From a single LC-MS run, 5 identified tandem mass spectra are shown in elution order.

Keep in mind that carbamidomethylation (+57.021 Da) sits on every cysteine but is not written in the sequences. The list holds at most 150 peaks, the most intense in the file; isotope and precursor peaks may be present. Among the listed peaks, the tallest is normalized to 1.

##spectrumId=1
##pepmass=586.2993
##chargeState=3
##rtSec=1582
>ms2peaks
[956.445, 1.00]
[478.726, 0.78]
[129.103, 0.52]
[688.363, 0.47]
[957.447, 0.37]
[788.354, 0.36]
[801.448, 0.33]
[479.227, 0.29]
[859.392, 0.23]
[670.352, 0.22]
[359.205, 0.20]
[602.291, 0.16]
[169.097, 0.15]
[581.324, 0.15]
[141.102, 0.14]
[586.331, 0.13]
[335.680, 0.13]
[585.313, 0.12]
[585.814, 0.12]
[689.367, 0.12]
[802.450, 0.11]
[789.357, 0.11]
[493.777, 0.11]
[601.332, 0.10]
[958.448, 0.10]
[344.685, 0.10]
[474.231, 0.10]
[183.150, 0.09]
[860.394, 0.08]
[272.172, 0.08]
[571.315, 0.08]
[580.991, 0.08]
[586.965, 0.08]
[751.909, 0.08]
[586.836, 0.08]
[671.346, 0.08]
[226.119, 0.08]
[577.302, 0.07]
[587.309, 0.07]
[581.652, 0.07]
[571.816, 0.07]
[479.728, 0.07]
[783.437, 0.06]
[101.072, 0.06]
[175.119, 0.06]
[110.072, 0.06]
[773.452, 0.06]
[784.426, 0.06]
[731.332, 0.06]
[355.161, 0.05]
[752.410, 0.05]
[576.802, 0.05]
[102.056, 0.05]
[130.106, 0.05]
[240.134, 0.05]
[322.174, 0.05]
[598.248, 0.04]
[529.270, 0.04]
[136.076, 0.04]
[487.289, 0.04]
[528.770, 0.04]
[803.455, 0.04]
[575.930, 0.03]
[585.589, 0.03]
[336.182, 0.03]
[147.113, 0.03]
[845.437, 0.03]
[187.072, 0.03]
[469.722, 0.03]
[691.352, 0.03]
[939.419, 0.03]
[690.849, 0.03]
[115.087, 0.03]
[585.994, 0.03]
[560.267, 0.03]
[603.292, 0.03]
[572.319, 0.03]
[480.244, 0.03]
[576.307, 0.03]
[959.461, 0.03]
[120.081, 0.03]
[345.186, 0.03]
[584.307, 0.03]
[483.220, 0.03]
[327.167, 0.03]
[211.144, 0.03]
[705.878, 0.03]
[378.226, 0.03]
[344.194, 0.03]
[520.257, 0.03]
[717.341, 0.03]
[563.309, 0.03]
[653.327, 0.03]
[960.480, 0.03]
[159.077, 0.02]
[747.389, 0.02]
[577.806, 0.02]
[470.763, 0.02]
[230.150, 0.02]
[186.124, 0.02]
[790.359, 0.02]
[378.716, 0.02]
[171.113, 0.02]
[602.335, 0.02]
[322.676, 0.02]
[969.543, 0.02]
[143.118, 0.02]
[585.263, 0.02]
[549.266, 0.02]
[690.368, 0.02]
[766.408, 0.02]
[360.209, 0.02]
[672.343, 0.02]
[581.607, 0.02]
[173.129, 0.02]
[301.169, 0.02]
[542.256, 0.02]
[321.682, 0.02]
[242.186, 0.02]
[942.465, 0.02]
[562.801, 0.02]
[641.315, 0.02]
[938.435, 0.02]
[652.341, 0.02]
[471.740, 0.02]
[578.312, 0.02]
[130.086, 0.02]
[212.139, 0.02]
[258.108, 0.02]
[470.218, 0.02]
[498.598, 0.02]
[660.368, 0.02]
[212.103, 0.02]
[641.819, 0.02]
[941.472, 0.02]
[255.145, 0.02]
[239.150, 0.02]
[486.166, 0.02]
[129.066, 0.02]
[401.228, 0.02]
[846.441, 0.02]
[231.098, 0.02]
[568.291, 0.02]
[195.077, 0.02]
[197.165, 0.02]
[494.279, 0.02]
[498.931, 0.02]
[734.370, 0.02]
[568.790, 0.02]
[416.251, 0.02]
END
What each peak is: 175.119 (y1 +R), 272.172 (y2 +P), 359.205 (y3 +S), 474.231 (y4 +D), 602.291 (y5 +Q), 731.332 (y6 +E), 788.354 (y7 +G), 859.392 (y8 +A), 956.445 (y9 +P), 478.726 (y9++), 242.186 (b2 +KL), 416.251 (b4 +SS), 487.289 (b5 +A), 601.332 (b6 +N), 301.169 (b6++), 688.363 (b7 +S), 344.685 (b7++), 801.448 (b8 +L), 401.228 (b8++), 969.543 (b10 +PA), 255.145 (y2-NH3), 938.435 (y9-H2O), 939.419 (y9-NH3), 469.722 (y9-H2O++), 584.307 (b6-NH3), 670.352 (b7-H2O), 335.680 (b7-H2O++), 783.437 (b8-H2O), 784.426 (b8-NH3), 690.849 (b14-H2O++), 660.368 (a7), 773.452 (a8), 129.066 (int. AG), 141.102 (int. PA-CO), 159.077 (int. SA), 169.097 (int. PA), 183.150 (int. LP-CO), 187.072 (int. GE), 211.144 (int. LP), 226.119 (int. PAG), 258.108 (int. EQ), 355.161 (int. PAGE), 483.220 (int. PAGEQ), 598.248 (int. PAGEQD), 101.072 (immonium Q), 102.056 (immonium E), 336.182 (b7-H2O++ 13C), 345.186 (b7++ 13C), 360.209 (y3 13C), 479.227 (y9++ 13C), 479.728 (y9++ 13C2), 602.335 (b6 13C), 603.292 (y5 13C), 689.367 (b7 13C), 690.368 (b7 13C2), 691.352 (b14-H2O++ 13C), 789.357 (y7 13C), 790.359 (y7 13C2), 802.450 (b8 13C), 803.455 (b8 13C2), 860.394 (y8 13C), 957.447 (y9 13C), 958.448 (y9 13C2)
ID: KLSSANSLPAGEQDSPR
Confidence: 99%
Elemental formula: C72H121N23O28
Precursor mass error: +0.5 ppm
Intensity explained: 66%
From protein: Rho GTPase-activating protein 6 (ARHGAP6, O43182)
Location: 925-941
Species: Homo sapiens
Order not shown by the fragments: K1-L2

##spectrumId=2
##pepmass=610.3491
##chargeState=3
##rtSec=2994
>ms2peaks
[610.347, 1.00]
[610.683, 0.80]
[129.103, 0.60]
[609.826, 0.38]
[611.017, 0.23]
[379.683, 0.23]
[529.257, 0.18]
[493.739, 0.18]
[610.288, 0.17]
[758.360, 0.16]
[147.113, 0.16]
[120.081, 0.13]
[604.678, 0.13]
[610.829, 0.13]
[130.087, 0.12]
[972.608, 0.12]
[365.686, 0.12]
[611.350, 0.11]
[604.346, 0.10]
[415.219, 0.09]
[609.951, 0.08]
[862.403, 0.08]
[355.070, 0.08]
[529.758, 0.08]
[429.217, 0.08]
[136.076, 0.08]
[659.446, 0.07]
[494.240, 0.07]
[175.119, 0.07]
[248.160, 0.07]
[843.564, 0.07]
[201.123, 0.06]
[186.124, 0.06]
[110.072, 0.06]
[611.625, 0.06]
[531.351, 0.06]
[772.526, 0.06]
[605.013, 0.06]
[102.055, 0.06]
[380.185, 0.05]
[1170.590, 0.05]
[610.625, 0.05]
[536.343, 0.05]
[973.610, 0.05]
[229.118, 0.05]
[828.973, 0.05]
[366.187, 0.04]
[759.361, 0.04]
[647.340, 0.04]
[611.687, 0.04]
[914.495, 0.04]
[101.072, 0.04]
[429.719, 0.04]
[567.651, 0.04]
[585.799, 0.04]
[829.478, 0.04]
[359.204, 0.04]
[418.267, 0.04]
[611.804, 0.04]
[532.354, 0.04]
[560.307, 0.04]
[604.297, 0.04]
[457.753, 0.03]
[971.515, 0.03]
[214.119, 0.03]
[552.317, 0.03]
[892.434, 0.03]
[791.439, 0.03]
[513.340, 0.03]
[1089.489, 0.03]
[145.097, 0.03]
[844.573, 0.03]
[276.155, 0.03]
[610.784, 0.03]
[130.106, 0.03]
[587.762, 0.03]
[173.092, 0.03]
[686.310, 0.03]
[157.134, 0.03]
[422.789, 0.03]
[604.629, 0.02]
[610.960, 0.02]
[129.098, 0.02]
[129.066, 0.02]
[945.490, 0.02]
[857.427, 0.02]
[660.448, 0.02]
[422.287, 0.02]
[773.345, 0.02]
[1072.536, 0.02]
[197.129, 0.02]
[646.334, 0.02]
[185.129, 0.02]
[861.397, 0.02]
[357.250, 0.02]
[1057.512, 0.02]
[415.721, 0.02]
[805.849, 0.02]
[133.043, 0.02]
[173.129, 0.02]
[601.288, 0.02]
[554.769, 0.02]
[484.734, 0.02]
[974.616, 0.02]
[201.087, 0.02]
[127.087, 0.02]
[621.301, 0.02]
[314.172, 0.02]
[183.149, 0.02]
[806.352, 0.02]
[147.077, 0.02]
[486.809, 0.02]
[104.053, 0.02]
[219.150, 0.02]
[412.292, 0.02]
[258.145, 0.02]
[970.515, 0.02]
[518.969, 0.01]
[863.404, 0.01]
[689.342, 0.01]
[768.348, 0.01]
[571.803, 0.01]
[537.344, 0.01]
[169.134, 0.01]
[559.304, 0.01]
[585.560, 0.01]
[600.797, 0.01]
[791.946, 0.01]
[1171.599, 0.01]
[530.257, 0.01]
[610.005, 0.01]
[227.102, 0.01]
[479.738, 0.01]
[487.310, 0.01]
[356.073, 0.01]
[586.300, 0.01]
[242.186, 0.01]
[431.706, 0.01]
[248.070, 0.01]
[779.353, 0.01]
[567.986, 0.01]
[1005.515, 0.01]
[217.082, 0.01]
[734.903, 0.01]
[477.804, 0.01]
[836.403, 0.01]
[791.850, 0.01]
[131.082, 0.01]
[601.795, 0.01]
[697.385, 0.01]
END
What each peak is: 147.113 (y1 +K), 248.160 (y2 +T), 418.267 (y4 +GL), 531.351 (y5 +I), 659.446 (y6 +K), 772.526 (y7 +I), 843.564 (y8 +A), 422.287 (y8++), 972.608 (y9 +E), 486.809 (y9++), 536.343 (y10++ +V), 828.973 (y14++), 173.092 (b2 +AT), 621.301 (b5 +YRE), 758.360 (b6 +H), 379.683 (b6++), 857.427 (b7 +V), 429.217 (b7++), 493.739 (b8++ +E), 1057.512 (b9 +A), 529.257 (b9++), 1170.590 (b10 +I), 585.799 (b10++), 734.903 (b13++ +KIG), 791.439 (b14++ +L), 129.103 (y1-H2O), 130.087 (y1-NH3), 201.123 (y4-NH3++), 513.340 (y5-H2O), 477.804 (y9-H2O++), 484.734 (b8-H2O++), 697.385 (b12-H2O++), 145.097 (a2), 604.346 (prec-H2O+++), 604.678 (prec-NH3+++), 610.347 (prec+++), 157.134 (int. AI-CO), 185.129 (int. AI), 201.087 (int. EA), 229.118 (int. VE), 242.186 (int. IK), 314.172 (int. EAI), 412.292 (int. IKIG), 102.055 (immonium E), 110.072 (immonium H), 136.076 (immonium Y), 130.106 (y1-H2O 13C), 380.185 (b6++ 13C), 429.719 (b7++ 13C), 487.310 (y9++ 13C), 494.240 (b8++ 13C), 529.758 (b9++ 13C), 530.257 (b9++ 13C2), 532.354 (y5 13C), 586.300 (b10++ 13C), 605.013 (prec-NH3+++ 13C), 610.683 (prec+++ 13C), 660.448 (y6 13C), 759.361 (b6 13C), 791.946 (b14++ 13C), 829.478 (y14++ 13C), 844.573 (y8 13C), 973.610 (y9 13C), 974.616 (y9 13C2), 1171.599 (b10 13C)
ID: ATYREHVEAIKIGLTK
Confidence: 99%
Elemental formula: C82H137N23O24
Precursor mass error: +2.6 ppm
Intensity explained: 63%
From protein: Outer kinetochore KNL1 complex subunit ZWINT (ZWINT, O95229)
Location: 101-116
Species: Homo sapiens
Order not shown by the fragments: A1-T2, Y3-E5

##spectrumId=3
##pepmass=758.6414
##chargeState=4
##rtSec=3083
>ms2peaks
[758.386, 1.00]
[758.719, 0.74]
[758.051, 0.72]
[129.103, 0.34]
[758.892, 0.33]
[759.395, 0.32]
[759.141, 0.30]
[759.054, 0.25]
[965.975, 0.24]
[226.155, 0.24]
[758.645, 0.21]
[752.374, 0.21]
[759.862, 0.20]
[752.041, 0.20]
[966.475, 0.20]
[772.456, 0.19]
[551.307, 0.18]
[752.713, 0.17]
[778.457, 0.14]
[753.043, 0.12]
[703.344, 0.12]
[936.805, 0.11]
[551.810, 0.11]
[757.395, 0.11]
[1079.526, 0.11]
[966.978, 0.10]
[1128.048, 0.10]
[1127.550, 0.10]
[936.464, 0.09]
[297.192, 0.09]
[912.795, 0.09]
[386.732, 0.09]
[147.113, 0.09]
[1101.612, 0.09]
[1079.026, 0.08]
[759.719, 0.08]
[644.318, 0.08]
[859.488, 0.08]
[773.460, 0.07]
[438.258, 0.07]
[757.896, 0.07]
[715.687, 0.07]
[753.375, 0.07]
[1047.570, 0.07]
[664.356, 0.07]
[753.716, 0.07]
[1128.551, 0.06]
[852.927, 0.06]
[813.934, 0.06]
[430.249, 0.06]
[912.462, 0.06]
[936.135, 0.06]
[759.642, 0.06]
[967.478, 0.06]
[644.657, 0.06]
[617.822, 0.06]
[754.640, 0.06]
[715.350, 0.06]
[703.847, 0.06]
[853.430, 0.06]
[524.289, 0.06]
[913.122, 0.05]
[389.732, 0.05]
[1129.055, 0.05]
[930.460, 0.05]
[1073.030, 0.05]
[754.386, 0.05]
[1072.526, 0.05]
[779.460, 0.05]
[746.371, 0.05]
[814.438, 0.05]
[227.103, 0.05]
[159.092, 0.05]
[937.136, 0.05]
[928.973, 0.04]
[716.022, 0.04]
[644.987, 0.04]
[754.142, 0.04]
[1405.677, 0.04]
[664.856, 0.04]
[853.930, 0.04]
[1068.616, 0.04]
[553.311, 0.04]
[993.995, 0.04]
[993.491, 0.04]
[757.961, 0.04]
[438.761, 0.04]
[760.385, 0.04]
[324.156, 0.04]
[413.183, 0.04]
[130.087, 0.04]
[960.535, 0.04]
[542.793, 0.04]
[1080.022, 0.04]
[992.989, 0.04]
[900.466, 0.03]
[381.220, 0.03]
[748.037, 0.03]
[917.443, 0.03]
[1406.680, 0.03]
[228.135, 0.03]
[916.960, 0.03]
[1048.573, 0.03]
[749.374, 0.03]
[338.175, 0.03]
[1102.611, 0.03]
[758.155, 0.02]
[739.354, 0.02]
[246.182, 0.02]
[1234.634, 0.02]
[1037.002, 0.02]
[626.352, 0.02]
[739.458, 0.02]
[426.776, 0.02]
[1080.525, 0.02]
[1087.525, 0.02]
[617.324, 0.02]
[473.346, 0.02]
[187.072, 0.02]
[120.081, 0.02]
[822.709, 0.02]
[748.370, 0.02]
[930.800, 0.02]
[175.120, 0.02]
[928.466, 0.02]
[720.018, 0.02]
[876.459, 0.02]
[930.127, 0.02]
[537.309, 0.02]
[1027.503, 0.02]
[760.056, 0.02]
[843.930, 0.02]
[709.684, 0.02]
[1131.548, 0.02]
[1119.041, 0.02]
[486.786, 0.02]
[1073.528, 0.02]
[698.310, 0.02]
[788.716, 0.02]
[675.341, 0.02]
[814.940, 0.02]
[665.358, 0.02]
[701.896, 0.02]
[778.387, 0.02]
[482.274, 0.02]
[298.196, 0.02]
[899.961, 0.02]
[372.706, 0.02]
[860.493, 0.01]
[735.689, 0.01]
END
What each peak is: 147.113 (y1 +K), 246.182 (y2 +V), 473.346 (y4 +KV), 772.456 (y7 +PSD), 386.732 (y7++), 859.488 (y8 +S), 430.249 (y8++), 960.535 (y9 +T), 1047.570 (y10 +S), 524.289 (y10++), 617.324 (y12++ +GE), 1405.677 (y14 +GD), 703.344 (y14++), 852.927 (y16++ +WI), 917.443 (y17++ +E), 965.975 (y18++ +P), 644.318 (y18+++), 1079.026 (y20++ +PE), 1127.550 (y21++ +P), 752.041 (y21+++), 912.462 (y25+++), 936.135 (y26+++ +A), 226.155 (b2 +PK), 297.192 (b3 +A), 778.457 (b7), 389.732 (b7++), 438.258 (b8++ +P), 486.786 (b9++ +P), 1101.612 (b10 +E), 551.307 (b10++), 664.356 (b12++ +PE), 813.934 (b14++ +WI), 899.961 (b16++ +GD), 928.466 (b17++ +G), 992.989 (b18++ +E), 129.103 (y1-H2O), 130.087 (y1-NH3), 1119.041 (y21-NH3++), 381.220 (b7-NH3++), 542.793 (b10-NH3++), 1027.503 (b19-H2O++), 754.142 (prec-H2O++++), 758.645 (prec++++), 187.072 (int. GE), 227.103 (int. PE), 324.156 (int. PPE), 413.183 (int. PEW), 482.274 (int. PKQQ), 626.352 (int. PSDKVV), 159.092 (immonium W), 298.196 (b3 13C), 438.761 (b8++ 13C), 551.810 (b10++ 13C), 644.657 (y18+++ 13C), 644.987 (y18+++ 13C2), 664.856 (b12++ 13C), 665.358 (b12++ 13C2), 703.847 (y14++ 13C), 752.374 (y21+++ 13C), 752.713 (y21+++ 13C2), 753.043 (y21+++ 13C3), 758.892 (prec++++ 13C), 759.141 (prec++++ 13C2), 759.395 (prec++++ 13C3), 773.460 (y7 13C), 779.460 (b7 13C), 814.438 (b14++ 13C), 814.940 (b14++ 13C2), 853.430 (y16++ 13C), 853.930 (y16++ 13C2), 860.493 (y8 13C), 912.795 (y25+++ 13C), 913.122 (y25+++ 13C2), 936.464 (y26+++ 13C), 936.805 (y26+++ 13C2), 937.136 (y26+++ 13C3), 966.475 (y18++ 13C), 966.978 (y18++ 13C2), 967.478 (y18++ 13C3), 993.491 (b18++ 13C), 993.995 (b18++ 13C2), 1048.573 (y10 13C), 1079.526 (y20++ 13C), 1080.022 (y20++ 13C2), 1080.525 (y20++ 13C3), 1102.611 (b10 13C), 1128.048 (y21++ 13C), 1128.551 (y21++ 13C2), 1129.055 (y21++ 13C3), 1406.680 (y14 13C)
ID: PKAPKQQPPEPEWIGDGESTSPSDKVVK
Confidence: 99%
Elemental formula: C134H211N35O45
Precursor mass error: +2.2 ppm
Intensity explained: 60%
From protein: ATP-binding cassette sub-family F member 1 (ABCF1, Q8NE71)
Location: 2-29
Species: Homo sapiens
Order not shown by the fragments: P1-K2, P4-Q7, W13-I14, G15-D16, P22-D24, K25-V26

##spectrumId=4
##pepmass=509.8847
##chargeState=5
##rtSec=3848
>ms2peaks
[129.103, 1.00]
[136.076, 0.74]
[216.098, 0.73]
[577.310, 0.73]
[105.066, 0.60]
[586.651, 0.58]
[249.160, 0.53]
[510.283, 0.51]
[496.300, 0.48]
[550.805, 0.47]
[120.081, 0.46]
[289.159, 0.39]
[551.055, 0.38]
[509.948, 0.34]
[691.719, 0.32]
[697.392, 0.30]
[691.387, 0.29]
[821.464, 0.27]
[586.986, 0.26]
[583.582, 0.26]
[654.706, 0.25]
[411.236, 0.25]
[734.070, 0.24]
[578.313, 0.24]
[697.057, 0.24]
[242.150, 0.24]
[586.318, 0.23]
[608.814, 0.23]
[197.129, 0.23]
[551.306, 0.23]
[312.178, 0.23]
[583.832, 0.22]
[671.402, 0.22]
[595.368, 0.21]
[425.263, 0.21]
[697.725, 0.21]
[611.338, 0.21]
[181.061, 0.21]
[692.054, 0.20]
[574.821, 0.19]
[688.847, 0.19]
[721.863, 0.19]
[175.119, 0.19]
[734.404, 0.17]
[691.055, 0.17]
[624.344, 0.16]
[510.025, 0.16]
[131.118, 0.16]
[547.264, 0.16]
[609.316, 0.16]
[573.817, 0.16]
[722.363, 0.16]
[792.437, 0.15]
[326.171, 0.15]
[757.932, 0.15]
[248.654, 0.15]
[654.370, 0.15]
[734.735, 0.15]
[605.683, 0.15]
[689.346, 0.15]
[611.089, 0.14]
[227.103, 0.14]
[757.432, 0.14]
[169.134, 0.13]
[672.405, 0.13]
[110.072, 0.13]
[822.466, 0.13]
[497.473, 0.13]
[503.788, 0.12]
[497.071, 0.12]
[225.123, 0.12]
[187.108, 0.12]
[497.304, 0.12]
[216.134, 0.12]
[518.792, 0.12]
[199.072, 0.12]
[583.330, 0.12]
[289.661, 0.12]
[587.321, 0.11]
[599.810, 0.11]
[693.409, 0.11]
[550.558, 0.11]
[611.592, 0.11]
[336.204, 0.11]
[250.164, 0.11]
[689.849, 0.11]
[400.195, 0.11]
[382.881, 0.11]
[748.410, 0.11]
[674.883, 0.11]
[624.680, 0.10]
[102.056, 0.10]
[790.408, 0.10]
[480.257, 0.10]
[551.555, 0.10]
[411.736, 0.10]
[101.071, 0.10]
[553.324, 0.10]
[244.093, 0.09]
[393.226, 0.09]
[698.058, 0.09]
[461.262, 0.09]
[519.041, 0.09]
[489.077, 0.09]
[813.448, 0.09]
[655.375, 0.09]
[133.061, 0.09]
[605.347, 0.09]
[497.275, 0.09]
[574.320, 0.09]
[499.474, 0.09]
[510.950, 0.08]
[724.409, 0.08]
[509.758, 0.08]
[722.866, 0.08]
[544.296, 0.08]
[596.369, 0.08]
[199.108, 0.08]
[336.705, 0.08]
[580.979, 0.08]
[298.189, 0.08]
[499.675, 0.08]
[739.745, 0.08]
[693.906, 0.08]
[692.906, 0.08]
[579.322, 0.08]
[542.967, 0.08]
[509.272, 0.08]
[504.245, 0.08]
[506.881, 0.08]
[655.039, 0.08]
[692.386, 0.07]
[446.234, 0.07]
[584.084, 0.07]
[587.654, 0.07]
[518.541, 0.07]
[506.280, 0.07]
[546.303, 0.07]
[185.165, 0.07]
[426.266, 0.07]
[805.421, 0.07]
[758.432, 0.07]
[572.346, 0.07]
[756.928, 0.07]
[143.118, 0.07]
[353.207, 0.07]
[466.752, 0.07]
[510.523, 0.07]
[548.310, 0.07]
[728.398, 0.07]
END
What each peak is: 175.119 (y1 +R), 393.226 (y3 +FA), 480.257 (y4 +S), 577.310 (y5 +P), 289.159 (y5++), 353.207 (y6++ +K), 792.437 (y7 +S), 503.788 (y9++ +TL), 553.324 (y10++ +V), 674.883 (y12++ +KD), 605.347 (y16+++), 654.370 (y17+++ +F), 697.057 (y18+++ +Q), 739.745 (y19+++ +Q), 216.098 (b2 +SQ), 199.072 (b2-NH3), 506.280 (prec-H2O^5), 101.071 (immonium Q), 110.072 (immonium H), 120.081 (immonium F), 289.661 (y5++ 13C), 578.313 (y5 13C), 579.322 (y5 13C2), 605.683 (y16+++ 13C), 654.706 (y17+++ 13C), 655.039 (y17+++ 13C2), 655.375 (y17+++ 13C3), 697.392 (y18+++ 13C), 697.725 (y18+++ 13C2), 698.058 (y18+++ 13C3)
ID: SQLQQFSHIKKDVTLSKPSFAR
Confidence: 99%
Elemental formula: C114H185N33O33
Precursor mass error: +2.3 ppm
Intensity explained: 22%
From protein: Zinc finger CCCH domain-containing protein 4 (ZC3H4, Q9UPT8)
Location: 954-975
Species: Homo sapiens
Order not shown by the fragments: S1-Q2, S7-K10, K11-D12, T14-L15, F20-A21

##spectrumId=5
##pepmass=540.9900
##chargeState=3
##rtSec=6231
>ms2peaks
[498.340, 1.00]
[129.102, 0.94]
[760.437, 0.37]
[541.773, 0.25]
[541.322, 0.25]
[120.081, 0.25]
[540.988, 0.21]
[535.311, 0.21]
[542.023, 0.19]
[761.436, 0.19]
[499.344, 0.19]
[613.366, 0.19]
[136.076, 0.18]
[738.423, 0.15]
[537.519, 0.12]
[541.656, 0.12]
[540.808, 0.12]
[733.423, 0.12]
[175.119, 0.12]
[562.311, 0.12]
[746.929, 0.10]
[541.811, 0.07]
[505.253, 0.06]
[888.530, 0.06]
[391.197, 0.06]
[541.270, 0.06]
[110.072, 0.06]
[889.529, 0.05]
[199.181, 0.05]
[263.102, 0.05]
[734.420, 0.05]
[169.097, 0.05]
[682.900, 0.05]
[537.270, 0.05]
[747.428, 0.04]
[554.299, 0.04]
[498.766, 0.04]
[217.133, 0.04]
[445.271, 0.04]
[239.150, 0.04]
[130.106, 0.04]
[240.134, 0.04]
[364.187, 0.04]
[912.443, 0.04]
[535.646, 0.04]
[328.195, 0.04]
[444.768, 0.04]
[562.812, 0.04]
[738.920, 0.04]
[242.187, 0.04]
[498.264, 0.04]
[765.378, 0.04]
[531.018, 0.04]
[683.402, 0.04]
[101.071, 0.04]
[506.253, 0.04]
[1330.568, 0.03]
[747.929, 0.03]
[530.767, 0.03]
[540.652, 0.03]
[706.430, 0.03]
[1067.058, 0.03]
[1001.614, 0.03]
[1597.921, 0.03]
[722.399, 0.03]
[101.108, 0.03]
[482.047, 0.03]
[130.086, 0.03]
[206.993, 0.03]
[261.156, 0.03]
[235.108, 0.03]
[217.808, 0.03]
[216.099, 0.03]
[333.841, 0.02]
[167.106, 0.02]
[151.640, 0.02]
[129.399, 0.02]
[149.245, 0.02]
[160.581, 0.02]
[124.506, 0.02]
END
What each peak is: 175.119 (y1 +R), 498.340 (y4 +PLL), 613.366 (y5 +D), 760.437 (y6 +F), 888.530 (y7 +K), 444.768 (y7++), 1001.614 (y8 +L), 682.900 (y11++ +SLY), 746.929 (y12++ +Q), 733.423 (b6), 562.311 (b9++ +KFD), 738.423 (y12-NH3++), 239.150 (b2-H2O), 240.134 (b2-NH3), 120.081 (b2-H2O++), 101.108 (a1), 535.311 (prec-NH3+++), 540.988 (prec+++), 216.099 (int. QS), 235.108 (int. FD-CO), 242.187 (int. LK), 263.102 (int. FD), 364.187 (int. SLY), 391.197 (int. KFD), 101.071 (immonium Q), 136.076 (immonium Y), 445.271 (y7++ 13C), 499.344 (y4 13C), 535.646 (prec-NH3+++ 13C), 541.322 (prec+++ 13C), 541.656 (prec+++ 13C2), 562.812 (b9++ 13C), 683.402 (y11++ 13C), 734.420 (b6 13C), 738.920 (y12-NH3++ 13C), 747.428 (y12++ 13C), 747.929 (y12++ 13C2), 761.436 (y6 13C), 889.529 (y7 13C)
ID: KQSLYLKFDPLLR
Confidence: 99%
Elemental formula: C77H125N19O19
Precursor mass error: +5.1 ppm
Intensity explained: 62%
From protein: Transforming acidic coiled-coil-containing protein 3 (TACC3, Q9Y6A5)
Location: 556-568
Species: Homo sapiens
Order not shown by the fragments: S3-Y5, P10-L12

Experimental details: Organism of origin: Homo sapiens. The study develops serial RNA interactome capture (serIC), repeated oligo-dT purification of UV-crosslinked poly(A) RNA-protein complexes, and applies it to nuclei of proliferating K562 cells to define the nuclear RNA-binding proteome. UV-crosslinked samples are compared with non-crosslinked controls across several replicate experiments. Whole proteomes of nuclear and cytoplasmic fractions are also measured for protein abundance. Conditions of this sample: strain: K562; material: cytoplasmic fraction; extract: total protein; method: nanoLC-MS/MS Q Exactive Plus, data-dependent; fraction: unfractionated. Protease: trypsin. The fragments were produced by HCD.